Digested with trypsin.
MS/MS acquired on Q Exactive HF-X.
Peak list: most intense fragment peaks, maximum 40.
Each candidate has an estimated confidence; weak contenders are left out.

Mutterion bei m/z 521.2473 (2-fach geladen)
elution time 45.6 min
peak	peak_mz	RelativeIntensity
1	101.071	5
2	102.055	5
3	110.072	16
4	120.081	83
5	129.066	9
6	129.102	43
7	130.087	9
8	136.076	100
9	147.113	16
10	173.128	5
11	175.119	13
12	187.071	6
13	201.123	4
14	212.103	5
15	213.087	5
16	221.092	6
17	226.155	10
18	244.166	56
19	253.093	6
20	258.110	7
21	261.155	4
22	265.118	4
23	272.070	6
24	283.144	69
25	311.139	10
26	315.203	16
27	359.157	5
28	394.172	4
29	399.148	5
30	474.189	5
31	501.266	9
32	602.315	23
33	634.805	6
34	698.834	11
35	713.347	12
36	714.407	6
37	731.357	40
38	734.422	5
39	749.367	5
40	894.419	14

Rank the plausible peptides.
FYETGEAPK
Probability: 0.99

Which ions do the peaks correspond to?
102.055 -> imm E | 120.081 -> imm F | 129.102 -> y1-H2O | 130.087 -> y1-NH3 | 136.076 -> imm Y | 147.113 -> y1 | 187.071 -> int(GE) | 226.155 -> y2-H2O | 244.166 -> y2 | 258.110 -> int(GEA) | 283.144 -> a2 | 311.139 -> b2 | 315.203 -> y3 | 359.157 -> int(TGEA) | 501.266 -> y5 | 602.315 -> y6 | 713.347 -> y7-H2O | 731.357 -> y7 | 894.419 -> y8

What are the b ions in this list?
b2.

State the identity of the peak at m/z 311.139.
It is b2 at m/z 311.139: the first 2 residues (FY), charge 1+.

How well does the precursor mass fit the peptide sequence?
The mass error is -1.4 ppm, as the calculated m/z is 521.2480.